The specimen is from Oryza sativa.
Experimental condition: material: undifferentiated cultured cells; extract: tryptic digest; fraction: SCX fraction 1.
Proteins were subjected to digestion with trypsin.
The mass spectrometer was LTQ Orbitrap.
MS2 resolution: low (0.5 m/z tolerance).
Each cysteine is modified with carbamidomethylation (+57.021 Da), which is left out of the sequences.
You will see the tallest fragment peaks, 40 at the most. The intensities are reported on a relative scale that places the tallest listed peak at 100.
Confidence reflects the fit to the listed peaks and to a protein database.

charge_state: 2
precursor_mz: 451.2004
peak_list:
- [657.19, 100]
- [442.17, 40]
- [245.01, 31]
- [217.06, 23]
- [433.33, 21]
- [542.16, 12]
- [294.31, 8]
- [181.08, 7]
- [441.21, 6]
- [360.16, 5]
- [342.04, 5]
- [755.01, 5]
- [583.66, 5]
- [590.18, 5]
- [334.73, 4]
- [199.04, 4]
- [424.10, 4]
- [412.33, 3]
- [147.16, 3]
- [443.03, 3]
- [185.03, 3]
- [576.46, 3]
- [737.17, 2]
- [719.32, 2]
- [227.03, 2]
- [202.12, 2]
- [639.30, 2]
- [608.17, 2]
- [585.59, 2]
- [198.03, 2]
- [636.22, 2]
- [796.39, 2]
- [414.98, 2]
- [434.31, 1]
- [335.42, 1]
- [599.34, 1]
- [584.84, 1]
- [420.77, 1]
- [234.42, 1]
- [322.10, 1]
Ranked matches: {"DEDTFFK": "99%"}
Chemical formula: C41H56N8O15
Monoisotopic mass: 900.3865 Da
Precursor mass error: -0.3 ppm
Matched intensity: 76%
Order not shown by the fragments: D1-E2
Fragment matches:
- y1, 147.16
- a2, 217.06
- b2-H2O, 227.03
- b2, 245.01
- y2, 294.31
- b3-H2O, 342.04
- b3, 360.16
- y3-NH3, 424.10
- y3, 441.21
- prec-H2O^2, 442.17
- y4, 542.16
- b5-H2O, 590.18
- b5, 608.17
- y5-H2O, 639.30
- y5, 657.19
- b6-H2O, 737.17